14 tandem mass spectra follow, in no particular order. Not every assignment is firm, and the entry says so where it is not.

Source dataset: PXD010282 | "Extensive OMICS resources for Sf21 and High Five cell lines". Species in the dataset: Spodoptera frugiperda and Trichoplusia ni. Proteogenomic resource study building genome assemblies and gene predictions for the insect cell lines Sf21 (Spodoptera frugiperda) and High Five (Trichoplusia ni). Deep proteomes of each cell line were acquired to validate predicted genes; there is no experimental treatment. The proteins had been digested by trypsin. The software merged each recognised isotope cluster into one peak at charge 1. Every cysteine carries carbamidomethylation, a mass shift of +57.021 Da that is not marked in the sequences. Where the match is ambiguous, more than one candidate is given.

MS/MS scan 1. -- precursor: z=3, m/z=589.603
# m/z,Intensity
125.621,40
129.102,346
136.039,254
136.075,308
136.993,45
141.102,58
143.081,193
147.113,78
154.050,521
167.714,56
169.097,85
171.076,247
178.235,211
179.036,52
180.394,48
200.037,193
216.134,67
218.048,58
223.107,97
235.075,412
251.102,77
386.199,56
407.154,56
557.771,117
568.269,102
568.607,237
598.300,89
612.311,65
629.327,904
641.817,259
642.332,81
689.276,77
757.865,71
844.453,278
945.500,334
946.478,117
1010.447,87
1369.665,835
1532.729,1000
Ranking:
* SM[Oxidation]YSSSYTSKPEQQK 99%
Chemical formula: C74H115N19O29S; Monoisotopic mass: 1765.7829 Da; Bond coverage: 8 of 14; Protein match: Elongator complex protein 1 (LOC113503364, A0A7E5WLQ1); Protein positions: 749-763; Stretches of unproven order: S1-M2, S6-Y7, S9-K10, P11-Q14
Explained peaks: y13 (1532.729), y5 (629.327), y12 (1369.665), b2 (235.075), y1-18 (129.102), y8 (945.500), Imm-Y (136.075), y7 (844.453), y11(2+) (641.817), b2-64 (171.076), prec-64(3+) (568.269), int YS-28 (223.107), y10(2+) (598.300), y1 (147.113), int YS (251.102), y13-18(2+) (757.865), int SK (216.134), y3-17 (386.199)

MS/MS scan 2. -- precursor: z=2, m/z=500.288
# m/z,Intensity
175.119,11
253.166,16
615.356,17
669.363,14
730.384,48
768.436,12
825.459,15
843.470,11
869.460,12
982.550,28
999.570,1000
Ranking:
* IRDVQGVGR 90%
Chemical formula: C41H74N16O13; Monoisotopic mass: 998.5621 Da; Bond coverage: 5 of 8; Stretches of unproven order: I1-R2, V4-G6
Explained peaks: prec (999.570), y7 (730.384), y6 (615.356), b2-17 (253.166), b8 (825.459), b6 (669.363), y8-17 (869.460), b7 (768.436), y1 (175.119)

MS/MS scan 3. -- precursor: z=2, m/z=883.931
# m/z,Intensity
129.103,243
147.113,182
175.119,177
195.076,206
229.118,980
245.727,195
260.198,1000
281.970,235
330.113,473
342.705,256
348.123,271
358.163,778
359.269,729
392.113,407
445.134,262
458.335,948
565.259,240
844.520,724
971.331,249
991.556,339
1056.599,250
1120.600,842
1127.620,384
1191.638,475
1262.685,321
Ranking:
* LDEM[Oxidation]AAEM[Oxidation]ADSIVVLK 99%
Chemical formula: C74H127N17O28S2; Monoisotopic mass: 1765.8478 Da; Bond coverage: 11 of 15; Stretches of unproven order: L1-D2, A9-I12
Explained peaks: y2 (260.198), b2 (229.118), y4 (458.335), y10 (1120.600), b3 (358.163), y3 (359.269), y8 (844.520), y11 (1191.638), int EM[Oxidation]A-18 (330.113), int DEM[Oxidation] (392.113), y9 (991.556), y12 (1262.685), int EM[Oxidation]A (348.123), y10-64 (1056.599), y1-18 (129.103), y1 (147.113)

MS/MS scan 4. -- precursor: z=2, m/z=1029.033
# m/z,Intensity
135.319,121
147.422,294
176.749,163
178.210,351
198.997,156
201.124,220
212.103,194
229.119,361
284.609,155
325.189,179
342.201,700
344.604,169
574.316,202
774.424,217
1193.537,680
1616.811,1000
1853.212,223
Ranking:
* DILVPNLVGSDCISPTSAAK 90%
Chemical formula: C88H149N23O31S; Monoisotopic mass: 2056.0511 Da; Bond coverage: 6 of 19; Stretches of unproven order: D1-I2, P5-V8, G9-C12, I13-S14, P15-K20
Explained peaks: y16 (1616.811), b3 (342.201), y12 (1193.537), b2 (229.119), a2 (201.124), y8 (774.424), y6 (574.316), int PN (212.103)

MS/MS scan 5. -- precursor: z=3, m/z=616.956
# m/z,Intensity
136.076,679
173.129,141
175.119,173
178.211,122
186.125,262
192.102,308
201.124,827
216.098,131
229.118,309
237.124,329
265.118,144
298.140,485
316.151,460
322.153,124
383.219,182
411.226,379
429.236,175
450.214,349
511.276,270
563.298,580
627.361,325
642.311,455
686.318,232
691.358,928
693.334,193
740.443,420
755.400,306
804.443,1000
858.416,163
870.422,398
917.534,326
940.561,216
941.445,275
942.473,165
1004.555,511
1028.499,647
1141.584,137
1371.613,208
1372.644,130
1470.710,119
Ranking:
* YTNVDDLSADIMQHAR 99%
Chemical formula: C77H121N23O28S; Monoisotopic mass: 1847.8472 Da; Bond coverage: 12 of 15; Stretches of unproven order: Y1-T2, H14-A15
Explained peaks: Imm-Y (136.076), y9 (1028.499), int DLS-18 (298.140), int DLS (316.151), y5 (642.311), y7 (870.422), a2 (237.124), y6 (755.400), y8 (941.445), y4 (511.276), y12(2+) (686.318), y12 (1371.613), y3 (383.219), y1 (175.119), b2 (265.118), y10 (1141.584), y13 (1470.710)

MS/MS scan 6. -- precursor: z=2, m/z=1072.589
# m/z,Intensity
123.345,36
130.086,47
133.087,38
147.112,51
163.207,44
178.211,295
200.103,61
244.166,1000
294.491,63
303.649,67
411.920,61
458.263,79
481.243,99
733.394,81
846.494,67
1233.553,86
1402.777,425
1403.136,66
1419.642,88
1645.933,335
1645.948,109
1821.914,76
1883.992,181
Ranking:
* QAIADPHTGNLLLTAGIVDPK 90%
Chemical formula: C95H158N26O30; Monoisotopic mass: 2143.1637 Da; Bond coverage: 5 of 20; Protein match: Protein 4.1 homolog isoform X1 (LOC113494423, A0A7E5VJS5); Protein positions: 1511-1531; Stretches of unproven order: Q1-A2, I3-D5, P6-I17, V18-D19
Explained peaks: y2 (244.166), y16 (1645.933), b19-17 (1883.992), b5-18 (481.243), y4 (458.263), b2 (200.103), y1 (147.112), y1-17 (130.086)

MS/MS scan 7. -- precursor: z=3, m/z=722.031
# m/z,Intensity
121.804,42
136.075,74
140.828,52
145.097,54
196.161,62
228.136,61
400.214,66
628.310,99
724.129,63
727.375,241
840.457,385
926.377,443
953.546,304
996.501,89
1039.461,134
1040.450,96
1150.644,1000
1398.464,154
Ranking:
* TAPPEEDTQEIIIVNEHTK 90%
Chemical formula: C93H150N24O35; Monoisotopic mass: 2163.0695 Da; Bond coverage: 5 of 18; Protein match: Dynein axonemal assembly factor 1 homolog (LOC113499323, A0A7E5W4K1); Protein positions: 39-57; Stretches of unproven order: T1-A2, P3-I11, N15-K19
Explained peaks: y7 (840.457), y8 (953.546), y6 (727.375), y5 (628.310), y17(2+) (996.501), a2 (145.097)

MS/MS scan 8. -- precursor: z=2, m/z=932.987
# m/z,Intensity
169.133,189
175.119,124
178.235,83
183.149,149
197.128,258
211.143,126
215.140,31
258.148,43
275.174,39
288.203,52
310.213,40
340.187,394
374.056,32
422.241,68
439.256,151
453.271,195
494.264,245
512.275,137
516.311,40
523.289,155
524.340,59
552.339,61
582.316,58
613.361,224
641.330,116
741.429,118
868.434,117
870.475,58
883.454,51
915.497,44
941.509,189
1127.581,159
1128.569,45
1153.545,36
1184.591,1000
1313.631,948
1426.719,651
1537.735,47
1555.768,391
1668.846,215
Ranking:
* VPLELEGGEAEQPVELR 99%
Chemical formula: C81H133N21O29; Monoisotopic mass: 1863.9578 Da; Bond coverage: 14 of 16; Protein match: Uncharacterized protein LOC113503542 (LOC113503542, A0A7E5WKW5); Protein positions: 47-63; Stretches of unproven order: G8-E9, V14-E15
Explained peaks: y11 (1184.591), y12 (1313.631), y13 (1426.719), int PLE (340.187), y14 (1555.768), b2 (197.128), y5 (613.361), y15 (1668.846), int PLEL (453.271), y8 (941.509), a2 (169.133), y10 (1127.581), b4 (439.256), int PL-28 (183.149), int PL (211.143), y1 (175.119), y6 (741.429), b5 (552.339), y7 (870.475), int PLELE (582.316), y2 (288.203), y16(2+) (883.454), y14-18 (1537.735), b3 (310.213), y4 (516.311)

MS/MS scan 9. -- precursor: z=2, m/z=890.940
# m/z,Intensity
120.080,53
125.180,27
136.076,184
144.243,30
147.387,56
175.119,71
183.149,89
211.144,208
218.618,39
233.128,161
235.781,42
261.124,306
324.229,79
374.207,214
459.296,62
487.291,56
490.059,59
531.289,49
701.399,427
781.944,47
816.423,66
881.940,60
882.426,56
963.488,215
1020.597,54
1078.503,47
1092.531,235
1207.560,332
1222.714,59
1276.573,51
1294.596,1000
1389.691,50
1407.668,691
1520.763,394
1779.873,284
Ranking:
* YPLLSDEFDGINLER 99%
Chemical formula: C80H121N19O27; Monoisotopic mass: 1779.8679 Da; Bond coverage: 10 of 14; Protein match: Mitochondrial assembly of ribosomal large subunit protein 1 (LOC113501098, A0A7E5WB71); Protein positions: 80-94; Stretches of unproven order: Y1-P2, G10-I11, N12-E14
Explained peaks: y11 (1294.596), y12 (1407.668), y6 (701.399), y13 (1520.763), y10 (1207.560), b2 (261.124), y9 (1092.531), y8 (963.488), b3 (374.207), int PL (211.144), Imm-Y (136.076), a2 (233.128), int PL-28 (183.149), int PLL (324.229), y1 (175.119), y7 (816.423), a4 (459.296), prec-18(2+) (881.940), b4 (487.291), prec-17(2+) (882.426), Imm-F (120.080), y11-18 (1276.573), y4 (531.289)

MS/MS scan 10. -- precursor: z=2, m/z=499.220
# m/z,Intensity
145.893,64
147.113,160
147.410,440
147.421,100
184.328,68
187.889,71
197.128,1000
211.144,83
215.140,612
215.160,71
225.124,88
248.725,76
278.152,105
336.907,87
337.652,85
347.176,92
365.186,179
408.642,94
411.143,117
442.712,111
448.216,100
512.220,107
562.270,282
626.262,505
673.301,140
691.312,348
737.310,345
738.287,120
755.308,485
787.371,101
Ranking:
* ELENM[Oxidation]SMK 99%
Chemical formula: C39H68N10O16S2; Monoisotopic mass: 996.4256 Da; Bond coverage: 6 of 7; Stretches of unproven order: E1-L2
Explained peaks: a2 (215.140), y5 (626.262), y6 (755.308), y6-64 (691.312), y3 (365.186), y1 (147.113), y6-17 (738.287), y4 (512.220), y2 (278.152), y3-18 (347.176), b2-18 (225.124)

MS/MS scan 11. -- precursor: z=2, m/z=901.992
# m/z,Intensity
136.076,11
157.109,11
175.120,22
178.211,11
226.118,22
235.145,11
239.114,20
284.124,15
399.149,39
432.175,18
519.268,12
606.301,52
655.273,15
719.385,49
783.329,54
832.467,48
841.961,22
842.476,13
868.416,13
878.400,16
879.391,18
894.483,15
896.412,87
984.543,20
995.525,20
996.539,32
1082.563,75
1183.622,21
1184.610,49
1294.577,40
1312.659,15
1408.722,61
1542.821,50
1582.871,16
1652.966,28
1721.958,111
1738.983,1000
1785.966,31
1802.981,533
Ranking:
* RQVLLSASEAAEM[Oxidation]ILR 60%
Explained peaks: prec (1802.981), y1 (175.120), b9 (984.543), y15-64 (1582.871), y1-18 (157.109)

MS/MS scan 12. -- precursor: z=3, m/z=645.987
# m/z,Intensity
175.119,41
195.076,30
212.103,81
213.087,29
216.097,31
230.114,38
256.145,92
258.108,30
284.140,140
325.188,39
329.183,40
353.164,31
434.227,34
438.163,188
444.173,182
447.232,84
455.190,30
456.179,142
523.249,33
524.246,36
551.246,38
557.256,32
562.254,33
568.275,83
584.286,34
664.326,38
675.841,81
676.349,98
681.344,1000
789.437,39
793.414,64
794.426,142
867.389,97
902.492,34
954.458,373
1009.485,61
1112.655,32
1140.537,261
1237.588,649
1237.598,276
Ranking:
* QENTLIPWCLPHTGNR 99%
Chemical formula: C84H130N26O25S; Monoisotopic mass: 1934.9421 Da; Bond coverage: 10 of 15; Stretches of unproven order: Q1-E2, N3-L5, T13-N15
Explained peaks: y6 (681.344), y10 (1237.588), y8 (954.458), b10-18 (1237.598), y9 (1140.537), int PWC (444.173), y7 (794.426), int PW (284.140), int PW-28 (256.145), y4 (447.232), b5-18 (568.275), y11(2+) (675.841), y1 (175.119), int NTL (329.183), a2 (230.114), y5 (584.286), y9-17(2+) (562.254), int IPWC (557.256), int NT (216.097), b2 (258.108), b4-18 (455.190)

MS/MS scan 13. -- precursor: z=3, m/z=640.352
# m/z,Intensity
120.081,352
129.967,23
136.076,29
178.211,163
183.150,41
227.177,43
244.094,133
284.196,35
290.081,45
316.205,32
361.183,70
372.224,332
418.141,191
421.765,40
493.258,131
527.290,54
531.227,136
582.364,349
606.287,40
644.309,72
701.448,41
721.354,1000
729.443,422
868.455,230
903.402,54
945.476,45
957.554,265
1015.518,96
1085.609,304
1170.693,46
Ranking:
* LRGGVVFLDQLPMTSTGK 90%
Chemical formula: C85H143N23O25S; Monoisotopic mass: 1918.0346 Da; Bond coverage: 7 of 17; Protein match: Luciferin 4-monooxygenase-like (LOC113493425, A0A7E5VFZ4); Protein positions: 501-518; Stretches of unproven order: L1-V6, P12-M13, T14-K18
Explained peaks: y7 (721.354), b7 (729.443), Imm-F (120.081), b6 (582.364), b10 (1085.609), b9 (957.554), int DQ (244.094), y5 (493.258), y7(2+) (361.183), y9-17 (945.476), a7 (701.448), y6-18 (606.287), b8(2+) (421.765)

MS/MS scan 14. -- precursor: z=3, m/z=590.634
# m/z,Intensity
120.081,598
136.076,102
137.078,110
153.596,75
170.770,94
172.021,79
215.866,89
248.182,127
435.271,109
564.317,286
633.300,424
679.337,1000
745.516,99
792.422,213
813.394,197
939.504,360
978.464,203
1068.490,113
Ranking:
* AREEFPTFIDEFIR 90%
Chemical formula: C82H120N20O24; Monoisotopic mass: 1768.8784 Da; Bond coverage: 6 of 13; Stretches of unproven order: A1-F5, P6-T7, F12-R14
Explained peaks: y5 (679.337), Imm-F (120.081), b5 (633.300), y7 (939.504), y4 (564.317), y6 (792.422), b8 (978.464), b7-18 (813.394), y3 (435.271)